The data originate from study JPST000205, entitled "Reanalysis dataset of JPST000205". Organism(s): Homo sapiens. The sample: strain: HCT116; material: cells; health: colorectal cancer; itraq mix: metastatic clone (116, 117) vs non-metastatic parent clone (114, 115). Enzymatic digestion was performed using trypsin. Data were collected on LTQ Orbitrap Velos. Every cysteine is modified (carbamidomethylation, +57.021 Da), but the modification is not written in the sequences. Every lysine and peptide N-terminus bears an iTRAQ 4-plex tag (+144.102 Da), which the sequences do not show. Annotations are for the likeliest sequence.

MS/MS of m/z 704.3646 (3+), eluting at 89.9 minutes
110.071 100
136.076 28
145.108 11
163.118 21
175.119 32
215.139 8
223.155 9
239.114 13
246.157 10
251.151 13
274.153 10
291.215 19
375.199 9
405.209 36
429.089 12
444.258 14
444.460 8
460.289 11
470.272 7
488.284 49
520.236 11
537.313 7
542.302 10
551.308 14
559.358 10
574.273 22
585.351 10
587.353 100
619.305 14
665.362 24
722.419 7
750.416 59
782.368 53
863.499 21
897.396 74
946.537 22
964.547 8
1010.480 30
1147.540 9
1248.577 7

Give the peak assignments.
y1 +R = 175.119, y3 +TE = 405.209, y4 +D = 520.236, y5 +V = 619.305, y6 +Y = 782.368, y7 +D = 897.396, y8 +L = 1010.480, y9 +H = 1147.540, y9++ = 574.273, y10 +T = 1248.577, b1 +E = 274.153, b2 +T = 375.199, b3 +L = 488.284, b4 +V = 587.353, b5 +Y = 750.416, b6 +L = 863.499, b7 +T = 964.547, b8++ +H = 551.308, b10++ +LD = 665.362, b3-H2O = 470.272, b7-H2O = 946.537, b8-H2O++ = 542.302, a1 = 246.157, a3 = 460.289, a4 = 559.358, a5 = 722.419, int. TL = 215.139, int. HL-CO = 223.155, int. TH = 239.114, int. HL = 251.151, imm(H) = 110.071, imm(Y) = 136.076, cleaved tag = 145.108

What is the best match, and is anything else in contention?
1. ETLVYLTHLDYVDTER (confidence 99%)

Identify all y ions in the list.
y1, y3, y4, y5, y6, y7, y8, y9 and y10.

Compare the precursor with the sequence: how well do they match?
Compared with the calculated m/z (704.3641), the error amounts to +0.7 ppm.

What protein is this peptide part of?
Exportin-1 (XPO1, O14980), residues 459 to 474.